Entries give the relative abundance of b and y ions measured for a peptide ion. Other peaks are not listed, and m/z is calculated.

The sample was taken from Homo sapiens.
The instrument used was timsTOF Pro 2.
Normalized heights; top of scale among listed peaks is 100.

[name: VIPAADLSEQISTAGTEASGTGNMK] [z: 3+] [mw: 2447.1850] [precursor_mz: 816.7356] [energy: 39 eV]
278.153 = 29% = y2; 381.250 = 16% = b4;
392.196 = 24% = y3; 449.218 = 52% = y4;
526.737 = 21% = y11 2+; 550.265 = 36% = y5;
562.256 = 8% = y12 2+; 567.314 = 21% = b6;
607.287 = 87% = y6; 612.780 = 73% = y13 2+;
680.398 = 27% = b7; 694.319 = 70% = y7;
765.356 = 89% = y8; 767.430 = 27% = b8;
894.399 = 77% = y9; 896.472 = 9% = b9;
995.446 = 39% = y10; 1024.531 = 100% = b10;
1034.479 = 54% = y21 2+; 1052.468 = 84% = y11;
1118.524 = 21% = y23 2+; 1123.505 = 35% = y12;
1137.615 = 16% = b11; 1224.552 = 16% = y13;
1311.584 = 34% = y14
//

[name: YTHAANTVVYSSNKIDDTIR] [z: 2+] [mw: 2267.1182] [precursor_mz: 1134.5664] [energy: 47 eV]
265.118 = 52% = b2; 389.251 = 16% = y3;
473.214 = 94% = b4; 544.251 = 16% = b5;
658.294 = 92% = b6; 759.342 = 58% = b7;
858.410 = 16% = b8; 860.484 = 58% = y7;
957.479 = 81% = b9; 1148.591 = 16% = y10;
1207.574 = 53% = b11; 1311.654 = 77% = y11;
1410.722 = 47% = y12; 1509.791 = 100% = y13;
1610.838 = 37% = y14
//

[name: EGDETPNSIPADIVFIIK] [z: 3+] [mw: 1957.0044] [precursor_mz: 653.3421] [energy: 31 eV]
260.197 = 38% = y2; 302.098 = 31% = b3;
508.313 = 39% = y9 2+; 520.349 = 13% = y4;
532.189 = 35% = b5; 619.418 = 38% = y5;
629.241 = 100% = b6; 743.284 = 96% = b7;
830.316 = 75% = b8; 847.529 = 30% = y7;
918.566 = 36% = y8; 943.400 = 82% = b9;
1015.619 = 83% = y9
//

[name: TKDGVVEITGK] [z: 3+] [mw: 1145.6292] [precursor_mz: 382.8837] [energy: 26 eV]
305.182 = 100% = y3; 345.177 = 53% = b3;
402.198 = 56% = b4; 418.266 = 35% = y4;
501.267 = 70% = b5; 547.309 = 41% = y5;
729.378 = 8% = b7
//